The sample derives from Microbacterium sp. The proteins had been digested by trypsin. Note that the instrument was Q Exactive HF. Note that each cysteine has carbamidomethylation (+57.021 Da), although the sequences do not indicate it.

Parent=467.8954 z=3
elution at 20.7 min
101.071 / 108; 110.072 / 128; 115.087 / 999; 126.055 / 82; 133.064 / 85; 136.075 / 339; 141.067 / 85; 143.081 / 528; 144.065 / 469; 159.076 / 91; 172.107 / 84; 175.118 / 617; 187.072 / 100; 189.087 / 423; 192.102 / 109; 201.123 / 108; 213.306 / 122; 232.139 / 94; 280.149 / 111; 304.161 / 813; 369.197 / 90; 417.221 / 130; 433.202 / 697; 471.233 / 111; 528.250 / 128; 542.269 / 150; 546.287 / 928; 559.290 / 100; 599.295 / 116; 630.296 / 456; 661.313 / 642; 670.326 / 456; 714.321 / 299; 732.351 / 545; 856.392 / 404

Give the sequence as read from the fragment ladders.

The precursor ion at m/z 467.8954 carries charge 3+, so its neutral mass is 1400.664 Da.

y ladder (C-terminus first), start = water + proton (19.018):
y1 175.118: +156.100 = R
y2 304.161: +129.043 = E
y3 433.202: +129.041 = E
y4 546.287: +113.085 = L/I
y5 661.313: +115.026 = D
y6 732.351: +71.038 = A
Subtract the last y ion from the whole peptide (MH+): 669.32 = residues not identified by this step

b series, reading in from the N-terminus, initial value a proton (1.007):
b2 143.081: +142.074 = possibly A + A
b ion 471.233: +328.152 = residues not identified by this step
b ion 542.269: +71.036 = A
b ion 670.326: +128.057 = Q
b ion 856.392: +186.066 = tentatively W, or A + D, or E + G, order unknown

These steps get as far as [gap 142.074][gap 328.152]AQADLEER, leaving the gaps open. L = Leu or Ile.

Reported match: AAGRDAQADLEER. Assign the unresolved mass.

142.074 Da is AA, whose residues add up to 142.074.
328.152 Da is GRD, whose residues add up to 328.150.
Peptide mass: 1400.664 Da (calculated).

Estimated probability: 99%
Marked peaks: 101.071 Q immonium, 115.087 a2, 143.081 b2, 159.076 int DA-CO, 172.107 a3, 175.118 y1, 187.072 int DA, 304.161 y2, 433.202 y3, 471.233 b5, 542.269 b6, 546.287 y4, 630.296 y11²⁺, 661.313 y5, 670.326 b7, 732.351 y6, 856.392 b9